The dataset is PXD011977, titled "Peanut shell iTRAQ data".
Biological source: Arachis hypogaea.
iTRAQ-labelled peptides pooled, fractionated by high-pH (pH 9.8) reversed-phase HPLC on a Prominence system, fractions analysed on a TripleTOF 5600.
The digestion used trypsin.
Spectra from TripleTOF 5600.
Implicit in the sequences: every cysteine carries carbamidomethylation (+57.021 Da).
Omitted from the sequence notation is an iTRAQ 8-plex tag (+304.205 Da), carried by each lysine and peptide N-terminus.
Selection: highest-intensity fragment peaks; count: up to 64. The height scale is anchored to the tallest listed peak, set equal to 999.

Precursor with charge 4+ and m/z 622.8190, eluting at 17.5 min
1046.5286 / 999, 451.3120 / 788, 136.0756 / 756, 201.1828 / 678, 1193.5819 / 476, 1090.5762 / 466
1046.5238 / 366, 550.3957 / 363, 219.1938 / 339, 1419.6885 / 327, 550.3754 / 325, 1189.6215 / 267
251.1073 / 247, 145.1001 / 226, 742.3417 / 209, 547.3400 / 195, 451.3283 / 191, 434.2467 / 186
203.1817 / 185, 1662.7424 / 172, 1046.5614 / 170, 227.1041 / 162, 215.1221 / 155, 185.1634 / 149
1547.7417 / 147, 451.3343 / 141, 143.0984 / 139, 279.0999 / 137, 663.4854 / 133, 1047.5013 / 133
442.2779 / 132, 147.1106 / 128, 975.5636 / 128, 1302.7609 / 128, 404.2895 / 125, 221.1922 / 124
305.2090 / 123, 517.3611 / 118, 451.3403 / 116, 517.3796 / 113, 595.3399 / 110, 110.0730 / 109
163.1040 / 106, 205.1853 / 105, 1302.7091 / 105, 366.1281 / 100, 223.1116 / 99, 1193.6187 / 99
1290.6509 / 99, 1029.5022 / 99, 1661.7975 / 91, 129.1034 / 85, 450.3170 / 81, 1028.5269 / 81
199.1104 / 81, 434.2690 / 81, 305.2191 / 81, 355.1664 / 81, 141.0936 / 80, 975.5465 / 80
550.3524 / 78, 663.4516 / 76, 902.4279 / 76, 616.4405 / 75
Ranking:
1. HFRGEDFPEQNYIVK as its M+1 isotope	tentative, 50%
2. HFRGEDFPEQN(deam)YIVK	doubtful, 30%
3. HFRGEDFPEQ(deam)NYIVK	doubtful, 10%
Protein's organism: Arachis hypogaea; Precursor neutral mass: 2487.247 Da (M+1 peak)
Matched peaks, taking the likeliest candidate: 110.07 immonium H | 136.08 immonium Y | 305.21 tag ion | 355.17 int. PEQ | 442.28 b1+ | 451.31 y1+ | 550.40 y2+ | 663.49 y3+ | 1028.53 b6-H2O+ | 1029.50 b6-NH3+ | 1046.53 b6+ | 1193.62 b7+ | 1290.65 b8+ | 1419.69 b9+ | 1547.74 b10+ | 1661.80 b11+